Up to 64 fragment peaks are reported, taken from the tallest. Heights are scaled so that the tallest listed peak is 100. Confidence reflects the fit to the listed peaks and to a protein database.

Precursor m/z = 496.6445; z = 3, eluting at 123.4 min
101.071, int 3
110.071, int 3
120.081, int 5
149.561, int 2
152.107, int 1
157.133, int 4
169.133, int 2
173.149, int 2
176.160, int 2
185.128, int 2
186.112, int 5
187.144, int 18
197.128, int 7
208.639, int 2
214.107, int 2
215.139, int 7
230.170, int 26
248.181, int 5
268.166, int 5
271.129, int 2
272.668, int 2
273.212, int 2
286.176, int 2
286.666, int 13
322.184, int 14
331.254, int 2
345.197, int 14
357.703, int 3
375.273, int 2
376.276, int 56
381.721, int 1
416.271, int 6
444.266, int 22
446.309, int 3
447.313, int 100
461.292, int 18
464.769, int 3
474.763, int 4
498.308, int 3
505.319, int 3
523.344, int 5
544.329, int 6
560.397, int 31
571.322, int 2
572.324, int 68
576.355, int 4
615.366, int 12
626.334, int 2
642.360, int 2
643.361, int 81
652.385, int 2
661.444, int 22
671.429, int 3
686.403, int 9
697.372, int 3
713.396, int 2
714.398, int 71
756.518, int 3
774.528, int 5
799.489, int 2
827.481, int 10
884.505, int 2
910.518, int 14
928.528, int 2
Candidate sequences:
1. (tmt)-DVQAALTLAK(tmt) 99%
PTMs: a TMT 6/10/11-plex tag on the N-terminus and a TMT 6/10/11-plex tag on K10
Formula: C61[13C]8H120N14[15N]2O19
Calculated monoisotopic mass: 1486.9125 Da
Species: Sus scrofa
Marked peaks: 101.071 [immonium Q], 157.133 [AL-CO internal], 185.128 [AL internal], 187.144 [LT-CO internal], 197.128 [LT-H2O internal], 215.139 [LT internal], 230.170 [cleaved tag], 268.166 [ALT-H2O internal], 286.176 [ALT internal], 345.197 [b(1)], 376.276 [y(1)], 416.271 [a(2)], 444.266 [b(2)], 447.313 [y(2)], 544.329 [a(3)], 560.397 [y(3)], 572.324 [b(3)], 615.366 [a(4)], 626.334 [b(4)-NH3], 643.361 [b(4)], 661.444 [y(4)], 686.403 [a(5)], 697.372 [b(5)-NH3], 714.398 [b(5)], 756.518 [y(5)-H2O], 774.528 [y(5)], 799.489 [a(6)], 827.481 [b(6)], 910.518 [b(7)-H2O], 928.528 [b(7)]

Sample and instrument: The biological material was derived from Sus scrofa domesticus. Recorded for this sample: strain: Large White; material: myocardial tissue. Protein cleavage by trypsin. Peptides were fragmented with HCD and the spectra were recorded on Orbitrap Fusion.